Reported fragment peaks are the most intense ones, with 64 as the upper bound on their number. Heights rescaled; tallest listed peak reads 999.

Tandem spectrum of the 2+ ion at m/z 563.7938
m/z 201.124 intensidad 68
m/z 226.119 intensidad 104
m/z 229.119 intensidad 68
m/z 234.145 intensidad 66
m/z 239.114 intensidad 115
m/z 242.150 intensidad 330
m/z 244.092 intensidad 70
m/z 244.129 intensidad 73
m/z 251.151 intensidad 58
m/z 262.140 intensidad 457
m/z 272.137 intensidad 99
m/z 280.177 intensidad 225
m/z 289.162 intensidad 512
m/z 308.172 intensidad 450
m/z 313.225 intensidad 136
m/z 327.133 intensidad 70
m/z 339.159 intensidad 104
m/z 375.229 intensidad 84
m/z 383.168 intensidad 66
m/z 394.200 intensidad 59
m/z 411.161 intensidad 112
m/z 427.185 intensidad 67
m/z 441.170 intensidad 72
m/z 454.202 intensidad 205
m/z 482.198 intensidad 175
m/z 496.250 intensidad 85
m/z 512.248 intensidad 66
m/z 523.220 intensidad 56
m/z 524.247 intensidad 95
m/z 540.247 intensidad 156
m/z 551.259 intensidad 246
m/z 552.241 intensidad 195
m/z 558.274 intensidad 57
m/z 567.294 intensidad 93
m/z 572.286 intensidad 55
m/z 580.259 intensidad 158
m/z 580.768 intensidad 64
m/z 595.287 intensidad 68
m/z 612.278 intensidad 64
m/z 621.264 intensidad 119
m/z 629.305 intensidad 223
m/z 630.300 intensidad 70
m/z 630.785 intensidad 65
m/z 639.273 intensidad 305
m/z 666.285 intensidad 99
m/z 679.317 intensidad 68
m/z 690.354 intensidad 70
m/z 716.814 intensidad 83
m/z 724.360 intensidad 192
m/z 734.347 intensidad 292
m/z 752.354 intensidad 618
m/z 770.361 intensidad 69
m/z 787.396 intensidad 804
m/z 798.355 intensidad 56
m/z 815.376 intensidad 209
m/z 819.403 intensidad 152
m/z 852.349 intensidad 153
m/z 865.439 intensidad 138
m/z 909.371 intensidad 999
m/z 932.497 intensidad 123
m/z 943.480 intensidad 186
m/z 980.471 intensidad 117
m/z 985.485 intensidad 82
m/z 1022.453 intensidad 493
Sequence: H[Carbamidomethyl]LEDSLIDK
Confidence: more likely than not
Alternatives: [Carbamidomethyl]-HLEDSLIDK - less likely
Protein's organism: Galleria mellonella
Peaks accounted for (top candidate): y2 (262.14), y3 (375.23), y6 (690.35), y7 (819.40), y8 (932.50), b2 (308.17), b4 (552.24), b5 (639.27), b6 (752.35), b7 (865.44), b8 (980.47), y2-H2O (244.13), b5-H2O (621.26), b6-H2O (734.35), a2 (280.18), a4 (524.25), a6 (724.36)

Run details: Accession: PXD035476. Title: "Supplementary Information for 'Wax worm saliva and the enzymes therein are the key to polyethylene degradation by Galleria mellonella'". Sample species: Galleria mellonella. Sample details: material: saliva; time: larva; medium: beeswax. The peptides come from proteins digested with trypsin. Instrument used: Q Exactive HF.